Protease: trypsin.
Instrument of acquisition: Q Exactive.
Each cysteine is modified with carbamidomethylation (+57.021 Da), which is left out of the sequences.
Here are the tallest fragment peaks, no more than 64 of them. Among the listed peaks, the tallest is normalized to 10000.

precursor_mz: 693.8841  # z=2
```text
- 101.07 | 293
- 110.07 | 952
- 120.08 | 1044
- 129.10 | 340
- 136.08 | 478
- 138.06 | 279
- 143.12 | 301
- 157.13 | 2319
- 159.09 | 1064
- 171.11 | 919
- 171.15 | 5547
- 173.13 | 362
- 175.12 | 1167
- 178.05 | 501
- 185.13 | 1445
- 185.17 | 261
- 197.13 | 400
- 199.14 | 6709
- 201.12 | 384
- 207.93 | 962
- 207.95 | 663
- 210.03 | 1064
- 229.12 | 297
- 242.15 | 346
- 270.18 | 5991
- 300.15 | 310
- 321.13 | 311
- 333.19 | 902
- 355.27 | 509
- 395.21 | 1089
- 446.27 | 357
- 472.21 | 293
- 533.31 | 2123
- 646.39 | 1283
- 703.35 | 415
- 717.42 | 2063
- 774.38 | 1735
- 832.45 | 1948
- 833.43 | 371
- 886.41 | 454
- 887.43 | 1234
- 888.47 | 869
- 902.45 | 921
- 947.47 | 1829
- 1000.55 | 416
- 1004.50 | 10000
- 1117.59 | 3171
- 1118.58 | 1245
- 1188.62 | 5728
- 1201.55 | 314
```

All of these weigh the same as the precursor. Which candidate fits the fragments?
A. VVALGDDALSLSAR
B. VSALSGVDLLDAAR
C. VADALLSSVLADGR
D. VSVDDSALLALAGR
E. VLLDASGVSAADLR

A, peptide VVALGDDALSLSAR.

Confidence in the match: 99%
Interpreted peaks: 1004.50 y_10; 199.14 b_2; 270.18 b_3; 1188.62 y_12; 171.15 a_2; 1117.59 y_11; 157.13 internal-AL-CO; 533.31 y_5; 717.42 y_7; 832.45 y_8; 947.47 y_9; 185.13 internal-AL; 646.39 y_6; 175.12 y_1; 171.11 internal-VA; 333.19 y_3; 201.12 internal-LS; 173.13 internal-LS-CO; 446.27 y_4; 242.15 internal-ALG; 300.15 internal-DAL; 143.12 internal-VA-CO